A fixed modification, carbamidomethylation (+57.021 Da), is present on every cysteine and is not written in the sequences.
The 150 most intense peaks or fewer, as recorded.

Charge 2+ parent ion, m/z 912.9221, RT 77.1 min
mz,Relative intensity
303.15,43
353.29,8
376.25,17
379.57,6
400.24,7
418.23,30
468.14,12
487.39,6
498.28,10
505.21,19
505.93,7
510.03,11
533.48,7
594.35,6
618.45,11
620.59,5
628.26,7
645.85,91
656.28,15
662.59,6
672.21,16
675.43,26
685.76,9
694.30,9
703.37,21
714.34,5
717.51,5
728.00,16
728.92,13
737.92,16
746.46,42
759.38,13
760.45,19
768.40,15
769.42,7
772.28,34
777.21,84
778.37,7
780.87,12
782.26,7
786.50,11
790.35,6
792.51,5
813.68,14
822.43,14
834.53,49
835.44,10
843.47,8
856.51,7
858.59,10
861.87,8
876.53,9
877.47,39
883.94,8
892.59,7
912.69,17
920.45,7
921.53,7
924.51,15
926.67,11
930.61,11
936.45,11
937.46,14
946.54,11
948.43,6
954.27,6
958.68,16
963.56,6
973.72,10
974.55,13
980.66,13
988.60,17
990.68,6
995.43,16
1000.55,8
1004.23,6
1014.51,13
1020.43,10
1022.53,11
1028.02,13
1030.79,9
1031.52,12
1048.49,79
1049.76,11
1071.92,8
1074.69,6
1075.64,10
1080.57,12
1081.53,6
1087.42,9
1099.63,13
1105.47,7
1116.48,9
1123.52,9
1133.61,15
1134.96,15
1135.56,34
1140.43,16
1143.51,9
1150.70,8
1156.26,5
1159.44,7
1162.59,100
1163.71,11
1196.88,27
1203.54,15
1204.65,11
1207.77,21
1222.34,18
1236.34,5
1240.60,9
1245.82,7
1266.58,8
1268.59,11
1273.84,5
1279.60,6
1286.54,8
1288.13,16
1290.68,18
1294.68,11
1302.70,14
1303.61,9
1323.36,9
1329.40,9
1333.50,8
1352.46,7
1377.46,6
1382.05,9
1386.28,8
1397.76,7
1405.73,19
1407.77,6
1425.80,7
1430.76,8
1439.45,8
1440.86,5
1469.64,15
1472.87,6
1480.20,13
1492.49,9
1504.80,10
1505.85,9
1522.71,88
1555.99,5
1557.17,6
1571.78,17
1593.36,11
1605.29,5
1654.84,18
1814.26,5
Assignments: 303.15 = y_2 | 418.23 = y_3 | 505.21 = y_4 | 618.45 = y_5 | 675.43 = y_6 | 746.46 = y_7 | 877.47 = y_8 | 1048.49 = y_10 | 1162.59 = y_11 | 1290.68 = y_12 | 645.85 = y_12^2 | 1405.73 = y_13 | 703.37 = y_13^2 | 834.53 = b_7 | 948.43 = b_8 | 1150.70 = b_10 | 1407.77 = b_13 | 1522.71 = b_14 | 400.24 = y_3-H2O | 1031.52 = y_10-NH3 | 759.38 = b_6-H2O | 760.45 = b_6-NH3 | 1133.61 = b_10-NH3 | 1302.70 = b_12-H2O | 1504.80 = b_14-H2O | 920.45 = a_8 | 777.21 = y_14^2 or b_6 | 835.44 = b_7+i | 1163.71 = y_11+i | 1505.85 = b_14-H2O+i
Possible peptides:
1) [+27.9949]-MLFDKNGNMAGISDQR [good]
Modifications: formylation on the N-terminus | Calculated monoisotopic mass: 1823.8295 Da | Intensity explained: 42% | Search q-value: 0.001 | Protein match: Heparin cofactor 2 (SERPIND1, P05546) | Species: Homo sapiens | Measured neutral mass: 1823.830 Da | Order not shown by the fragments: M1-F3, Q15-R16

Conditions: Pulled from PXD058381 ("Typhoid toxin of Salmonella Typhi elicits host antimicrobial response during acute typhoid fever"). Sample organism: Homo sapiens. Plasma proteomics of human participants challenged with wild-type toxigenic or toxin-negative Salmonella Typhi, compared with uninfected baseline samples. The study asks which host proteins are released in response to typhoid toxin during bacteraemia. Peptides were generated by digestion with trypsin. Spectra were acquired by CID fragmentation; the instrument was LTQ Orbitrap Elite. Fragment masses are of low resolution, good to about 0.5 m/z.